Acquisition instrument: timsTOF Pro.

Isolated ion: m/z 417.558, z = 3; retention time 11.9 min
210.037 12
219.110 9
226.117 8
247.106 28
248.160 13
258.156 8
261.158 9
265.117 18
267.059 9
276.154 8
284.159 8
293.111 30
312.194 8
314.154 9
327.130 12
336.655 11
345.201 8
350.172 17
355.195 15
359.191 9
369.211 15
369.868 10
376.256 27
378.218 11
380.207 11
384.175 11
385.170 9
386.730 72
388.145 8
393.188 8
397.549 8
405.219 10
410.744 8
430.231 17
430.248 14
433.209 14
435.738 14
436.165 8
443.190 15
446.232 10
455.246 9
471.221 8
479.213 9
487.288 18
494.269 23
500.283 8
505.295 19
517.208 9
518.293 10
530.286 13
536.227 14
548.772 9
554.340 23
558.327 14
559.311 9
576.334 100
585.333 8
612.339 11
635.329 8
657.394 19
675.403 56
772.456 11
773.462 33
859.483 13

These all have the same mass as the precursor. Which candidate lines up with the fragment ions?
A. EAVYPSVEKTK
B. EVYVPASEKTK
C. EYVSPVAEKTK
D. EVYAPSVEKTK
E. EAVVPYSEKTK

It's C: EYVSPVAEKTK. Totals of matched b and y ions: 3 for A, 5 for B, 11 for C, 5 for D and 3 for E.

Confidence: confident, 99%
What each peak is: 248.16 y2+ | 265.12 a2+ | 284.16 int(VSP) | 293.11 b2+ | 350.17 int(YVS) | 355.20 int(SPVA) | 359.19 int(EKT) | 376.26 y3+ | 378.22 y7-NH3++ | 386.73 y7++ | 430.23 int(AEKT) | 430.25 y8++ | 479.21 b4+ | 487.29 y4-H2O+ | 505.30 y4+ | 558.33 y5-H2O+ | 559.31 y5-NH3+ | 576.33 y5+ | 657.39 y6-H2O+ | 675.40 y6+ | 772.46 y7+ | 859.48 y8+